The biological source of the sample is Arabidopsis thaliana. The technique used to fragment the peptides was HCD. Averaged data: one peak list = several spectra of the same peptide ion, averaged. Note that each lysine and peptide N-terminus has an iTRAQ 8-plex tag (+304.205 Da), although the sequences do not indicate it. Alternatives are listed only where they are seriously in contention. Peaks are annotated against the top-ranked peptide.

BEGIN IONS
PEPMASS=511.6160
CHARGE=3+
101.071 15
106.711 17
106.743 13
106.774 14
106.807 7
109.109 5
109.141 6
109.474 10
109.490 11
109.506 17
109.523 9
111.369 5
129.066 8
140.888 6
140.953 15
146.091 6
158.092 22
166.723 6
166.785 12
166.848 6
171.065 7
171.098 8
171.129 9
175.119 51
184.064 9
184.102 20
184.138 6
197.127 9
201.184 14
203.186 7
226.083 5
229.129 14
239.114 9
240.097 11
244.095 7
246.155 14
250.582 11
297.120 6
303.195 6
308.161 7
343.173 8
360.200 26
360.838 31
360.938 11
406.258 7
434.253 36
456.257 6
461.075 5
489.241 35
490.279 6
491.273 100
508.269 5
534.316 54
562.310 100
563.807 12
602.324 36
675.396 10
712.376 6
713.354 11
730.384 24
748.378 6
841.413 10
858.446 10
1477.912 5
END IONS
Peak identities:
101.07 → imm(Q)
129.07 → int GA
158.09 → y1-NH3
175.12 → y1
226.08 → int EN-H2O
229.13 → y2-NH3
244.10 → int EN
246.16 → y2
343.17 → y3-NH3
360.20 → y3
406.26 → a1
434.25 → b1
489.24 → y4
491.27 → b2
534.32 → a3
562.31 → b3
602.32 → y5
675.40 → b4
712.38 → y6-H2O
713.35 → y6-NH3
730.38 → y6
841.41 → y7-NH3
858.45 → y7
Sequence: EGAIQQLENAR [near certain, 99%]
Elemental formula: C57[13C]7H109N20[15N]O22; Calculated mass: 1531.8261 Da; Bonds covered: 10 of 10; Protein: ATP synthase subunit b, chloroplastic (atpF, P56759); Residues: 72-82